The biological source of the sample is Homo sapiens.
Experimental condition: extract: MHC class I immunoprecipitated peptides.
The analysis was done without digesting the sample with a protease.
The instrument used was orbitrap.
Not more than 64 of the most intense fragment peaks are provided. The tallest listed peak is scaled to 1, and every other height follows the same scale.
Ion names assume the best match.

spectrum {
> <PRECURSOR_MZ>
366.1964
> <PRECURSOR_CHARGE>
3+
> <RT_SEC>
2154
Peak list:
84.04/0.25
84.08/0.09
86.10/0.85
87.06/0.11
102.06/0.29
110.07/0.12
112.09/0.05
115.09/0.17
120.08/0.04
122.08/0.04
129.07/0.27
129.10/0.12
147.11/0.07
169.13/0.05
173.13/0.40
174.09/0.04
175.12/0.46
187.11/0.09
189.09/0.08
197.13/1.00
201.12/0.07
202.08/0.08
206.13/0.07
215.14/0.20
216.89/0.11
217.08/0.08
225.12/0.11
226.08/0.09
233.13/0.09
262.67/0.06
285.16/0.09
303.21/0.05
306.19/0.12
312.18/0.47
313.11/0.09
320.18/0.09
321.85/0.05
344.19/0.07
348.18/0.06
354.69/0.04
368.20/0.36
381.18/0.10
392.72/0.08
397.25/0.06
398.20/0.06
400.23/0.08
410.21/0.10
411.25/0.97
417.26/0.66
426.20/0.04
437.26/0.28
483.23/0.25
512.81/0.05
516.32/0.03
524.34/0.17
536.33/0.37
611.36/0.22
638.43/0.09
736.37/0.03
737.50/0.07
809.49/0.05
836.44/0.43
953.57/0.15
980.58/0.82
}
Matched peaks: y(1)+ = 175.12; y(2)+ = 312.18; y(3)+ = 411.25; y(3)++ = 206.13; y(4)+ = 524.34; y(4)++ = 262.67; y(5)+ = 611.36; y(5)++ = 306.19; y(6)-NH3++ = 354.69; y(7)-H2O+ = 836.44; b(2)-H2O+ = 225.12; a(1)+ = 102.06; a(2)+ = 215.14; imm(E-H2O) = 84.04; imm(L/I) = 86.10; imm(N) = 87.06; imm(H) = 110.07; imm(R-NH3) = 112.09
Proposed peptides: {"EIENSIVHR": "99%"}
Modified residues: none | Elemental formula: C46H77N15O16 | Calculated monoisotopic mass: 1095.5673 Da | Matched intensity: 41% | Backbone bonds with an ion: 5 of 8 | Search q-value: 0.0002 | Organism: Homo sapiens | Residues the ladder does not order: E1-N4